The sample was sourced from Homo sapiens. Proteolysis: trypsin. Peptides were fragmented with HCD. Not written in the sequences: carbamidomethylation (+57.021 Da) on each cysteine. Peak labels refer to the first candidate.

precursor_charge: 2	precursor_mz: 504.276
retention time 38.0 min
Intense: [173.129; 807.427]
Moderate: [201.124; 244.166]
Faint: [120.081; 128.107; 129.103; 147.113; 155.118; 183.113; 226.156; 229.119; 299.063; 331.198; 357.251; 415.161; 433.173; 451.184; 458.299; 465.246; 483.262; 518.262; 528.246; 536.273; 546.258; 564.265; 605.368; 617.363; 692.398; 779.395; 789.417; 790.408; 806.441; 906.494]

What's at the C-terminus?
Lysine, i.e. K.

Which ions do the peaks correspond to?
147.113 -> y1 +K | 244.166 -> y2 +P | 357.251 -> y3 +I | 458.299 -> y4 +T | 605.368 -> y5 +F | 692.398 -> y6 +S | 807.427 -> y7 +N(+0.98) | 906.494 -> y8 +V | 201.124 -> b2 +TV | 129.103 -> y1-H2O | 226.156 -> y2-H2O | 789.417 -> y7-H2O | 790.408 -> y7-NH3 | 183.113 -> b2-H2O | 173.129 -> a2 | 451.184 -> int N(+0.98)SFT | 120.081 -> immonium F

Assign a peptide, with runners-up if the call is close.
TVN(+0.98)SFTIPK, high

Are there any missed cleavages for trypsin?
No missed sites.